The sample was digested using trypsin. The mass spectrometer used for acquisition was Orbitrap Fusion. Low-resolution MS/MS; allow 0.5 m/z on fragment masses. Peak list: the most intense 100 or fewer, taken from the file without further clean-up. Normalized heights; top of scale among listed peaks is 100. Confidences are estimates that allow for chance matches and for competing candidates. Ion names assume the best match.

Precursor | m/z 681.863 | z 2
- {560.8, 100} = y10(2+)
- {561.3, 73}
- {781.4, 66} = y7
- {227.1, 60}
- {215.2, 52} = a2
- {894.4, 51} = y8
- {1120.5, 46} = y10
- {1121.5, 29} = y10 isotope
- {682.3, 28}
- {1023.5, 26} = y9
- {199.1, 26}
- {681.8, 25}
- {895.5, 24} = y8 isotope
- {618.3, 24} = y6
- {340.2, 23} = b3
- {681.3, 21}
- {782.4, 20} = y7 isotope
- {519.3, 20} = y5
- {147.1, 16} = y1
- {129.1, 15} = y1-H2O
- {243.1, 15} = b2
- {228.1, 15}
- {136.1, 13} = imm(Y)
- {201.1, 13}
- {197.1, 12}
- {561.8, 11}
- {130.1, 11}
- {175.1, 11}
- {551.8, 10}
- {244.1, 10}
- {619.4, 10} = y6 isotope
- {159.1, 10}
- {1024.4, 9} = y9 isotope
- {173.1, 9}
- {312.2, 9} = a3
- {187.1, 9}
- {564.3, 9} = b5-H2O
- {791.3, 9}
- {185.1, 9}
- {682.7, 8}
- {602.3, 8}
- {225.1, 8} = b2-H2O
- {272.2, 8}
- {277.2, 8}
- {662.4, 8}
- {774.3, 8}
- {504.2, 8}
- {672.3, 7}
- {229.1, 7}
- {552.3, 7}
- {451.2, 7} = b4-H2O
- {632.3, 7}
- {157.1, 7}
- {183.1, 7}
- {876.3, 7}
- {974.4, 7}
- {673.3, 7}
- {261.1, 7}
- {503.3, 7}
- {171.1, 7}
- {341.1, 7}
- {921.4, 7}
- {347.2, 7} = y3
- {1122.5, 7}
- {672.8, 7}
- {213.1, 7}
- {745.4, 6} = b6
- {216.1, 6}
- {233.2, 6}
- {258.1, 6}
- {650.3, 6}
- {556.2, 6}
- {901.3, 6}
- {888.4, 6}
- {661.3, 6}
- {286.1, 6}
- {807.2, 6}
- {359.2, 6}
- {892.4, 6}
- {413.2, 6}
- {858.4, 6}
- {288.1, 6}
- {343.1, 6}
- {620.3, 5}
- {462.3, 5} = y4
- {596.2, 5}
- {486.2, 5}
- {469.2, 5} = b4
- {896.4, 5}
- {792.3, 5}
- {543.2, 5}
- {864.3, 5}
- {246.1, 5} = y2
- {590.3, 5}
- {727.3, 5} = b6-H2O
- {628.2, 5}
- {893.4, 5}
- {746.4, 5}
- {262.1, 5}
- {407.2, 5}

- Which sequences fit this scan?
  ELPEIYVGDTVK [confident]

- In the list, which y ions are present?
  y1, y2, y3, y4, y5, y6, y7, y8, y9 and y10.